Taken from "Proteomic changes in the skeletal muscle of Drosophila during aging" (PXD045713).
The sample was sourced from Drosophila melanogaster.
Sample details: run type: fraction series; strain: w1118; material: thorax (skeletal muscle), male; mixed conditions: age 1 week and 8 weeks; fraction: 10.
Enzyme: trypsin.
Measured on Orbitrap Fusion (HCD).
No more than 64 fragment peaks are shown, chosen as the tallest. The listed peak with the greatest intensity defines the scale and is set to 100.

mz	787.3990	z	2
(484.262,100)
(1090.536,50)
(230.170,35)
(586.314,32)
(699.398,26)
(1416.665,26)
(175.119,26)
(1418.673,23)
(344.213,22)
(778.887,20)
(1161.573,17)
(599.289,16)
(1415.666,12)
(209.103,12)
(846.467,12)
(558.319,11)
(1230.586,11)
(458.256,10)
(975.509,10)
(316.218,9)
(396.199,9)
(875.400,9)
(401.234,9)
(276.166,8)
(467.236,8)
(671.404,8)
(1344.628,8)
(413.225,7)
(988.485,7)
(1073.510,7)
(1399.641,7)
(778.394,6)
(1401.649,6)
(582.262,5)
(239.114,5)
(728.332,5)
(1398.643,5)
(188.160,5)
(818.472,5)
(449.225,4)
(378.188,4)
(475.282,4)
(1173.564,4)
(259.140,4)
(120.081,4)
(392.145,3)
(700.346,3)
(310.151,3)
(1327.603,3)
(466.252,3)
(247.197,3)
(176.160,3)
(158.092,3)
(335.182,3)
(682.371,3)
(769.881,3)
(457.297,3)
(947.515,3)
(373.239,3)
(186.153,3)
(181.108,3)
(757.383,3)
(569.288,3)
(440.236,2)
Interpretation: [TMT6plex]-NGGQLFEDAHTR
Probability correct: 99%
Lower-ranked matches: none
Modified residues: a TMT 6/10/11-plex tag on the N-terminus
Molecular formula: C64[13C]4H105N20[15N]O22
Monoisotopic mass: 1572.7848 Da
Intensity explained: 81%
Cleavages seen: 11 of 11
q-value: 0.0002
Precursor neutral mass: 1572.783 Da
Order not shown by the fragments: none
Ion assignments:
m/z 120.081: immonium F
m/z 158.092: y1-17
m/z 175.119: y1
m/z 181.108: internal AH-28
m/z 209.103: internal AH
m/z 230.170: whole tag
m/z 239.114: internal HT
m/z 259.140: y2-17
m/z 276.166: y2
m/z 310.151: internal AHT
m/z 316.218: a1
m/z 344.213: b1
m/z 373.239: a2
m/z 392.145: internal FED
m/z 396.199: y3-17
m/z 401.234: b2
m/z 413.225: y3
m/z 458.256: b3
m/z 466.252: y4-18
m/z 467.236: y4-17
m/z 484.262: y4
m/z 558.319: a4
m/z 569.288: b4-17
m/z 582.262: y5-17
m/z 586.314: b4
m/z 599.289: y5
m/z 671.404: a5
m/z 682.371: b5-17
m/z 699.398: b5
m/z 700.346: b11^2+
m/z 728.332: y6
m/z 778.394: p-18^2+
m/z 778.887: p-17^2+
m/z 818.472: a6
m/z 846.467: b6
m/z 875.400: y7
m/z 947.515: a7
m/z 975.509: b7
m/z 988.485: y8
m/z 1073.510: b8-17
m/z 1090.536: b8
m/z 1161.573: b9
m/z 1173.564: y10
m/z 1230.586: y11